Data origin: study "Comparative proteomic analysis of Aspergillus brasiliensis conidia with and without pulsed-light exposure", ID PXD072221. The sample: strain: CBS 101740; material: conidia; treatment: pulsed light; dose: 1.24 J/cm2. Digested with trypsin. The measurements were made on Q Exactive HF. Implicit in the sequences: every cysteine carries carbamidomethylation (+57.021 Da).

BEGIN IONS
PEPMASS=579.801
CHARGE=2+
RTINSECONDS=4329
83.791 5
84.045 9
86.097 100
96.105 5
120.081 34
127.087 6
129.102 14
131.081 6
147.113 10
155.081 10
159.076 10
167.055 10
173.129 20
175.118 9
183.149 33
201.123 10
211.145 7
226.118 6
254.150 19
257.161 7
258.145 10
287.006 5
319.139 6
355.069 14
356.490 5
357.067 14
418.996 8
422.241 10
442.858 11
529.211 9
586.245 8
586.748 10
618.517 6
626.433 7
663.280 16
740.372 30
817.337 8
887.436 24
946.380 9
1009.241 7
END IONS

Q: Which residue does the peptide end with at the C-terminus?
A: Lysine (K).

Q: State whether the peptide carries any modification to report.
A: The answer is no.

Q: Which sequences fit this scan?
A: ASLFGNFFQK [99%]

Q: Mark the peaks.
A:
86.097: immonium L/I
120.081: immonium F
740.372: y6
887.436: y7
173.129: SL-CO internal
254.150: b3-H2O
129.102: y1-H2O
258.145: y2-NH3
159.076: b2
422.241: y3
201.123: SL internal
147.113: y1
84.045: immonium Q-NH3
257.161: y2-H2O
319.139: FGN internal
131.081: a2

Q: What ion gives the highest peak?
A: Assignment for m/z 86.097: immonium L/I, i.e. the immonium ion of leucine or isoleucine.

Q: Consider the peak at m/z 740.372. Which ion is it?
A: The ion observed at m/z 740.372 is y6. It represents the last 6 residues (GNFFQK), charge 1+.

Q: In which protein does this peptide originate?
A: PH domain-containing protein (ASPBRDRAFT_204813, A0A1L9UT24), residues 357 to 366.

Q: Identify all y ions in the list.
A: y1, y3, y6 and y7.